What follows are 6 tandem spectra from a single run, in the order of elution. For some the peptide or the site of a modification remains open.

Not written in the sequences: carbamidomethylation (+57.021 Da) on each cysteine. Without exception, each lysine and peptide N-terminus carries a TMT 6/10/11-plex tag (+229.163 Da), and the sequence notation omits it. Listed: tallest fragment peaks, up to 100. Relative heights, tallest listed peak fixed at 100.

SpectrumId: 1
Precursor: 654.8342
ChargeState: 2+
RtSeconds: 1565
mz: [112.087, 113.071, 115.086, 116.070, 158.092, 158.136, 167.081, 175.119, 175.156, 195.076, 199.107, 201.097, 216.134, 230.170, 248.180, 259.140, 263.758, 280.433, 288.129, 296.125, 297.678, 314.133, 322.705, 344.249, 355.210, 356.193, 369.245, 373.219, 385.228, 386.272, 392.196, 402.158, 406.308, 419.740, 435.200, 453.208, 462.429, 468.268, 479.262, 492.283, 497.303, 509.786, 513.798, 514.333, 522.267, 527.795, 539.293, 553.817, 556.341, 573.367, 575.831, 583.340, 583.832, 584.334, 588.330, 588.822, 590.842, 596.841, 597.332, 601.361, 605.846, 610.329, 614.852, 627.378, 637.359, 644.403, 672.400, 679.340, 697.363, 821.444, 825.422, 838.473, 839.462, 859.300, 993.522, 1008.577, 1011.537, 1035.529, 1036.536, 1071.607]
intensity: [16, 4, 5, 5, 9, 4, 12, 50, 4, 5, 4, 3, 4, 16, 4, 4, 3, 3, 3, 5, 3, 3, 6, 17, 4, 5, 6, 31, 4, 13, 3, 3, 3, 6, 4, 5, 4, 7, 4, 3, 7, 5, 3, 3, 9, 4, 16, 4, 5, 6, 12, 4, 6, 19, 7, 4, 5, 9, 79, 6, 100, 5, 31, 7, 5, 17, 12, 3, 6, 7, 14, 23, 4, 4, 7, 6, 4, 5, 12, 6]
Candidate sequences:
1) RQSAPS(ph)PTR	0.99
Modified residues: phosphorylation on S6
Assignments: 112.087 immonium R-NH3, 158.092 y1-NH3, 175.119 y1, 199.107 int PT, 230.170 cleaved tag, 259.140 y2-NH3, 355.210 y3-H2O, 356.193 y3-NH3, 373.219 y3, 385.228 b5^2+, 386.272 b1, 419.740 b6-H3PO4^2+, 468.268 b7-H3PO4^2+, 497.303 b2-NH3, 514.333 b2, 539.293 y5-H3PO4, 573.367 a3, 584.334 b3-NH3, 601.361 b3, 605.846 precursor-H3PO4^2+, 610.329 y6-H3PO4, 644.403 a4, 672.400 b4, 697.363 y7-H3PO4, 825.422 y8-H3PO4, 838.473 b6-H3PO4

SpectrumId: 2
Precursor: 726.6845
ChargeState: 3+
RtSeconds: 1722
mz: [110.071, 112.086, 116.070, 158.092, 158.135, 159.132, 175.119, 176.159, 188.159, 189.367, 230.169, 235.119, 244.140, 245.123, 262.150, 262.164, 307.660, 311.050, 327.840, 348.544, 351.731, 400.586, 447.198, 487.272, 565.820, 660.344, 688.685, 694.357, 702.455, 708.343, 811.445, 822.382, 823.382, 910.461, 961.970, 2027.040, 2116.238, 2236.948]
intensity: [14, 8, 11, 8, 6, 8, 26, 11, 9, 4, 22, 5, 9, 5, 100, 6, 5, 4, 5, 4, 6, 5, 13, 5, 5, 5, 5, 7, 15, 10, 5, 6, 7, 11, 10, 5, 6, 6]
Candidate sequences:
1) KDSS(ph)DRENPPHDSR	0.45
2) KDS(ph)SDRENPPHDSR	0.45
Too few site-determining ions to place the modification firmly.
Assignments (top candidate): 110.071 immonium H, 112.086 immonium R-NH3, 158.092 y1-NH3, 175.119 y1, 230.169 cleaved tag, 235.119 int PH, 244.140 y2-H2O, 245.123 y2-NH3, 262.150 y2, 351.731 b2^2+, 447.198 int PPHD, 487.272 b5-H3PO4^2+, 702.455 b2, 708.343 y6, 822.382 y7

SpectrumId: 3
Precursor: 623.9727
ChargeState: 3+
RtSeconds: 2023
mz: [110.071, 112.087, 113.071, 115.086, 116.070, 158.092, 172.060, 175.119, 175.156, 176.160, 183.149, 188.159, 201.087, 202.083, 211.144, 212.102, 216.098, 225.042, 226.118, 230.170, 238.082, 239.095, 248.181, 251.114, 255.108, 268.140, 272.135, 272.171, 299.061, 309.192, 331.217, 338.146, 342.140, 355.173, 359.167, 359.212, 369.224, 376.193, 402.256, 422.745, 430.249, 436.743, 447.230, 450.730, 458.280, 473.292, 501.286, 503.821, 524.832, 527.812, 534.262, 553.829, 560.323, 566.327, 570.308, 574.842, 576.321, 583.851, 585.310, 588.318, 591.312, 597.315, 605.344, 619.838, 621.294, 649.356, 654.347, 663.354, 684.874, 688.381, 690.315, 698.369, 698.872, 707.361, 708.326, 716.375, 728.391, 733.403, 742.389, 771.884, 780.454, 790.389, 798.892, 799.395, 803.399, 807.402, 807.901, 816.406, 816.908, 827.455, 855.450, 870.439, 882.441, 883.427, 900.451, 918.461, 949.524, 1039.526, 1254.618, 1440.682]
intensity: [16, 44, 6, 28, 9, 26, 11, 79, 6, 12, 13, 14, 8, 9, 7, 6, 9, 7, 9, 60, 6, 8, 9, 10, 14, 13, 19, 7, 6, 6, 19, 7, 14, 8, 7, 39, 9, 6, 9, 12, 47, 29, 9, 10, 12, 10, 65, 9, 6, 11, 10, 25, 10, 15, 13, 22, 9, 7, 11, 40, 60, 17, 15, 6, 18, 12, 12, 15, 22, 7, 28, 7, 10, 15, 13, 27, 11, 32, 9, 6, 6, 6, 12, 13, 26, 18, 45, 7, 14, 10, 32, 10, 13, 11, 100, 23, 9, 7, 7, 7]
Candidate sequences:
1) EAASQRPLS(ph)SSASNR	0.98
Modified residues: phosphorylation on S9
Assignments: 112.087 immonium R-NH3, 158.092 y1-NH3, 175.119 y1, 183.149 int PL-CO, 202.083 int SN, 211.144 int PL, 216.098 int SQ, 230.170 cleaved tag, 272.135 y2-NH3, 331.217 a1, 359.167 y3-NH3, 359.212 b1, 376.193 y3, 402.256 a2, 430.249 b2, 436.743 b6^2+, 447.230 y4, 450.730 y9-H3PO4^2+, 473.292 a3, 501.286 b3, 534.262 y5, 560.323 a4, 570.308 b4-H2O, 576.321 b9-H3PO4^2+, 588.318 b4, 591.312 precursor-H3PO4^3+, 619.838 b10-H3PO4^2+, 621.294 y6, 663.354 b11-H3PO4^2+, 688.381 a5, 690.315 y7-H3PO4, 698.369 b5-H2O, 698.872 b12-H3PO4^2+, 707.361 y14-H3PO4^2+, 716.375 b5, 742.389 b13-H3PO4^2+, 803.399 y8-H3PO4, 855.450 b6-NH3, 900.451 y9-H3PO4

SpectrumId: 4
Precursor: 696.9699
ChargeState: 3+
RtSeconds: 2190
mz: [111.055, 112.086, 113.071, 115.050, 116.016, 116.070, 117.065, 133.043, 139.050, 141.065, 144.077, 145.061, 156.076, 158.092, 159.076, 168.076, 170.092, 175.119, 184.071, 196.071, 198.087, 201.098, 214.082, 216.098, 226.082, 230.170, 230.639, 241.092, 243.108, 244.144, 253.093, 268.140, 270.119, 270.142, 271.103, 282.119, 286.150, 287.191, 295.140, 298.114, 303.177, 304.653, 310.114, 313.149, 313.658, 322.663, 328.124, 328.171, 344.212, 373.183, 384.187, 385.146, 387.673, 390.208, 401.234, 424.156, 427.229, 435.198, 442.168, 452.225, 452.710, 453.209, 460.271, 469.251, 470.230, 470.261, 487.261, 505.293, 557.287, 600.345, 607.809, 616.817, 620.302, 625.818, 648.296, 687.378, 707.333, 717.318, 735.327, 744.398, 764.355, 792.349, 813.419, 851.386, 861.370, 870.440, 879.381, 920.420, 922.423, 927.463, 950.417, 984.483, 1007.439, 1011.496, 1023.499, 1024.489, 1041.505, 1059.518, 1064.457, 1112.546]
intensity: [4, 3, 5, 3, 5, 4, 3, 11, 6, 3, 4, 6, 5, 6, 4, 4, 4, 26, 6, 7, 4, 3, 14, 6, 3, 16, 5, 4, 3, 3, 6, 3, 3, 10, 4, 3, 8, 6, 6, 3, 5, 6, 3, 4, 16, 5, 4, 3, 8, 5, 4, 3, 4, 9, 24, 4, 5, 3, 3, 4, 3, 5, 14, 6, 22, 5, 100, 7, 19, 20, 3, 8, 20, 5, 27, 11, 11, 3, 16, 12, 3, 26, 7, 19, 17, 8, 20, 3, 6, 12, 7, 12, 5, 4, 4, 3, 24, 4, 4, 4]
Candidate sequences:
1) GGGSCSGSAGGGGS(ph)GSLPSQR	0.99
Modified residues: phosphorylation on S14
Assignments: 112.086 immonium R-NH3, 115.050 int GG, 117.065 int GS-CO, 133.043 immonium C(cam), 141.065 int SA-H2O, 145.061 int GS, 158.092 y1-NH3, 159.076 int SA, 175.119 y1, 198.087 int SQ-H2O, 216.098 int SQ, 230.170 cleaved tag, 243.108 int AGGG, 286.150 y2-NH3, 287.191 b1, 295.140 int PSQ-H2O, 303.177 y2, 313.149 int PSQ, 344.212 b2, 373.183 y3-NH3, 390.208 y3, 401.234 b3, 469.251 y4-H2O, 470.230 y4-NH3, 487.261 y4, 600.345 y5, 620.302 a5, 648.296 b5, 687.378 y6, 707.333 a6, 717.318 b6-H2O, 735.327 b6, 744.398 y7, 764.355 a7, 792.349 b7, 813.419 y8-H3PO4, 851.386 a8, 861.370 b8-H2O, 870.440 y9-H3PO4, 879.381 b8, 922.423 a9, 927.463 y10-H3PO4, 950.417 b9, 984.483 y11-H3PO4, 1007.439 b10, 1041.505 y12-H3PO4, 1064.457 b11, 1112.546 y13-H3PO4

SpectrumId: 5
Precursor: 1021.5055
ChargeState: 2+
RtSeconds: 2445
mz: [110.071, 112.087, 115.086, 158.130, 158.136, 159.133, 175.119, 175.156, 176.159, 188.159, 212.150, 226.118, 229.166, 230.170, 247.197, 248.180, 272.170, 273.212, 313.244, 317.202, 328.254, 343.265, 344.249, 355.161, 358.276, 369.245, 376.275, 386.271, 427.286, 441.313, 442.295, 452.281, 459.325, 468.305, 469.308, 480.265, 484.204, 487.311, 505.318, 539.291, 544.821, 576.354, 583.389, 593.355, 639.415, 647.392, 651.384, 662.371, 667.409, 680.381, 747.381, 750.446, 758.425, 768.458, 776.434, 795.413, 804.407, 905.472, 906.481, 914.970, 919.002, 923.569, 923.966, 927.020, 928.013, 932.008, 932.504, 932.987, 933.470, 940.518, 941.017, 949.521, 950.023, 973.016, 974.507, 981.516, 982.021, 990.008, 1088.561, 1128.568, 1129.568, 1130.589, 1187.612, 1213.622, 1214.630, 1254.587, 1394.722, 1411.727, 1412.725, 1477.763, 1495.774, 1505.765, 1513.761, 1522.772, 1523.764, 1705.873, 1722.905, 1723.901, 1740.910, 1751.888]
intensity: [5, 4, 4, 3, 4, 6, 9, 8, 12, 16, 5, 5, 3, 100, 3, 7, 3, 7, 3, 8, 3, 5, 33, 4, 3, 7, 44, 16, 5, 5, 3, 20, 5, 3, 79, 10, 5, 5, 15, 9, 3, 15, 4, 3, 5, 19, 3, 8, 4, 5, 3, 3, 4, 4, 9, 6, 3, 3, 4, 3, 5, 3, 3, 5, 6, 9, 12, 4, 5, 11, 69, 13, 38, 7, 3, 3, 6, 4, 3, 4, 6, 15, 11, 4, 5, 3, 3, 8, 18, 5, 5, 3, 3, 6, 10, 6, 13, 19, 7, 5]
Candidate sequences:
1) RT(ph)PTM(ox)PQEEAAEK	0.95
Modified residues: phosphorylation on T2 and oxidation on M5
Assignments: 112.087 immonium R-NH3, 230.170 cleaved tag, 355.161 int PQE, 358.276 a1, 376.275 y1, 386.271 b1, 469.308 b2-H3PO4, 484.204 int PQEE, 487.311 y2-H2O, 505.318 y2, 539.291 a2, 576.354 y3, 647.392 y4, 667.409 b4-H3PO4, 747.381 b4-H2O, 758.425 y5-H2O, 776.434 y5, 905.472 y6, 1130.589 y8, 1213.622 y9-CH4SO, 1214.630 y9-CH4SO iso1, 1411.727 y11-CH4SO

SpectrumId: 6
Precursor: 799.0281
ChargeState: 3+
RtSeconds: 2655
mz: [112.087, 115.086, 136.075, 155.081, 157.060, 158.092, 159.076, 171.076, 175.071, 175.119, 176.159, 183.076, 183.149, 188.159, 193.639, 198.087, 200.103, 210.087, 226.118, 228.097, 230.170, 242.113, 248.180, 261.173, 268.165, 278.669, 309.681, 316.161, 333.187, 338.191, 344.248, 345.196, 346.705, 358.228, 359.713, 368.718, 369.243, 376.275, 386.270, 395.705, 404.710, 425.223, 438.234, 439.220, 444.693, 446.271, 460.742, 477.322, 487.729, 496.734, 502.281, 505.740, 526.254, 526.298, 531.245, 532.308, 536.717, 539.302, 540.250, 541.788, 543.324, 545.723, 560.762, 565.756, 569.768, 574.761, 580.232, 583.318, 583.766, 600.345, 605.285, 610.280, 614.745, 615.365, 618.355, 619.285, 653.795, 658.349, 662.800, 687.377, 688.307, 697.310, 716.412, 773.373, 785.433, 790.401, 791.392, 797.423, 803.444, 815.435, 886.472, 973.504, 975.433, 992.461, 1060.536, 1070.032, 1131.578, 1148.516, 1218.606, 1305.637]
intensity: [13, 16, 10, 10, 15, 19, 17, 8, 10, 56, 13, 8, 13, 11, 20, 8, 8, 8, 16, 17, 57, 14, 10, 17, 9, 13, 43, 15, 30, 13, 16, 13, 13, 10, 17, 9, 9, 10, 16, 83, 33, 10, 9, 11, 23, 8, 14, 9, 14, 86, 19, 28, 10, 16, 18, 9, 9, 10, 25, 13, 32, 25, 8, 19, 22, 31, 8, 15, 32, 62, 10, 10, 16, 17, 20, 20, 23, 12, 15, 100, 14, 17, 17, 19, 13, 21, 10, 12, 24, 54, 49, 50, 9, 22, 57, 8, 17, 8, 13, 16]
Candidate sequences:
1) RYS(ph)GDSDSSASSAQSGPLGTR	0.99
Modified residues: phosphorylation on S3
Assignments: 112.087 immonium R-NH3, 136.075 immonium Y, 155.081 int GP, 157.060 int SS-H2O, 158.092 y1-NH3, 159.076 int SA, 175.071 int SS, 175.119 y1, 193.639 b1^2+, 200.103 int AQ, 230.170 cleaved tag, 242.113 int SGP, 268.165 int GPL, 309.681 b3-H3PO4^2+, 316.161 y3-NH3, 333.187 y3, 338.191 b4-H3PO4^2+, 386.270 b1, 395.705 b5-H3PO4^2+, 439.220 b6-H3PO4^2+, 444.693 b5^2+, 446.271 y4, 496.734 b7-H3PO4^2+, 526.298 y5-NH3, 532.308 b2-NH3, 536.717 b7-H2O^2+, 540.250 b8-H3PO4^2+, 543.324 y5, 545.723 b7^2+, 580.232 b8-H2O^2+, 583.318 y6-NH3, 583.766 b9-H3PO4^2+, 600.345 y6, 618.355 b3-H3PO4, 619.285 b10-H3PO4^2+, 662.800 b11-H3PO4^2+, 687.377 y7, 790.401 b5-H3PO4, 797.423 y8-H2O, 815.435 y8, 886.472 y9, 973.504 y10, 992.461 b7-H3PO4, 1060.536 y11, 1131.578 y12, 1218.606 y13, 1305.637 y14

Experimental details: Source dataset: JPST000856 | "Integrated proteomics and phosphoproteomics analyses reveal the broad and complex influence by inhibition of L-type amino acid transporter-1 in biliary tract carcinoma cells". Taxonomy: Homo sapiens. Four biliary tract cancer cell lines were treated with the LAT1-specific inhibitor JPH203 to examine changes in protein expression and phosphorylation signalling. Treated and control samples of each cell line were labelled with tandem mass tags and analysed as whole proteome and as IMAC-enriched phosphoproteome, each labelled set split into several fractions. Cells treated with JPH203 for 1 day; proteins digested, TMT-labelled, phosphopeptides enriched by immobilized metal affinity chromatography (IMAC) or whole proteome analysed; fractionated; LC-MS/MS on Q Exactive with MS2-based TMT quantitation. The sample: strain: KKU-100; material: biliary tract cancer cells; extract: IMAC phosphopeptide enrichment. Proteins were digested with trypsin. Data were collected on Q Exactive.